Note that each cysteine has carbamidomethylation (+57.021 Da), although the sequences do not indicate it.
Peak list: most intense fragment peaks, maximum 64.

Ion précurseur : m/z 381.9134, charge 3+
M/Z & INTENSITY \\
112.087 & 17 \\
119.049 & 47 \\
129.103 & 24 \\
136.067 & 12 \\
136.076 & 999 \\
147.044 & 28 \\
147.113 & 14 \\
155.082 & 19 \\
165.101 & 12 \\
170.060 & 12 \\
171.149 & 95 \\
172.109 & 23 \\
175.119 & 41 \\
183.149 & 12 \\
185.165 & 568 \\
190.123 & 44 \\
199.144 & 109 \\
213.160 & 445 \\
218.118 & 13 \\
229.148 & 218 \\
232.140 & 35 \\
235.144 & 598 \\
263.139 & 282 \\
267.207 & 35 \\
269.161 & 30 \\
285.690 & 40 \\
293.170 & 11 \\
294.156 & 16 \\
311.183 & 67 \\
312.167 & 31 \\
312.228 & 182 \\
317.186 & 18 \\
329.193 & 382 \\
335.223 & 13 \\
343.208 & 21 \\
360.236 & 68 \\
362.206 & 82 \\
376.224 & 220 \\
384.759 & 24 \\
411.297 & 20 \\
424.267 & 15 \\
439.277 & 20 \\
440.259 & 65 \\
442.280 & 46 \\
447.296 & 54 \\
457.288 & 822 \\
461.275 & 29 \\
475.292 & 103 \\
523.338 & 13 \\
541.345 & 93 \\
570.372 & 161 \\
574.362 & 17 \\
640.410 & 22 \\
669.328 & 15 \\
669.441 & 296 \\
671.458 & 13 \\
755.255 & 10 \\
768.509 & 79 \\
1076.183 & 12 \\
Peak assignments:
| m/z | ion |
|---|---|
| 147.113 | y1 |
| 360.236 | y3 |
| 457.288 | y4 |
| 229.148 | y4^2 |
| 570.372 | y5 |
| 285.690 | y5^2 |
| 669.441 | y6 |
| 335.223 | y6^2 |
| 768.509 | y7 |
| 384.759 | y7^2 |
| 263.139 | b2 |
| 376.224 | b3 |
| 475.292 | b4 |
| 574.362 | b5 |
| 129.103 | y1-18 |
| 343.208 | y3-17 |
| 172.109 | y3-17^2 |
| 439.277 | y4-18 |
| 440.259 | y4-17 |
| 235.144 | a2 |
| 447.296 | a4 |
| 155.082 | PG internal |
| 171.149 | VV-28 internal |
| 185.165 | VI-28 internal |
| 199.144 | VV internal |
| 213.160 | VI internal |
| 311.183 | PGR internal |
| 312.228 | VIV internal |
| 411.297 | VIVV internal |
| 424.267 | IPGR internal |
| 112.087 | imm(R-17) |
| 136.076 | imm(Y) |
Candidate sequences: {"YVIVVIPGRK": 0.99}
Modified residues: none; Matched intensity: 84%; Bond coverage: 7 of 9; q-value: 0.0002; Protein: Uncharacterized protein isoform X1 (LOC106581124, A0ABM3DIW4); Protein positions: 298-307; Residues whose order the peaks leave open: Y1-V2, G8-R9

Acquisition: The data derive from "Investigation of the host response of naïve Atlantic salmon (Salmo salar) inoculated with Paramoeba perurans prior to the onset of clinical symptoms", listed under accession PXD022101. Sampled organism(s): Salmo salar. Serum diluted in Tris/SDS buffer, reduced with DTT, FASP clean-up, iodoacetamide alkylation, trypsin digestion, C18 StageTip desalting; 60 min C18 nanoLC gradient, Q Exactive data-dependent top-12 HCD, label-free. Sample details: material: blood serum. The proteins had been digested by trypsin. Note that the data were acquired on Q Exactive with HCD fragmentation.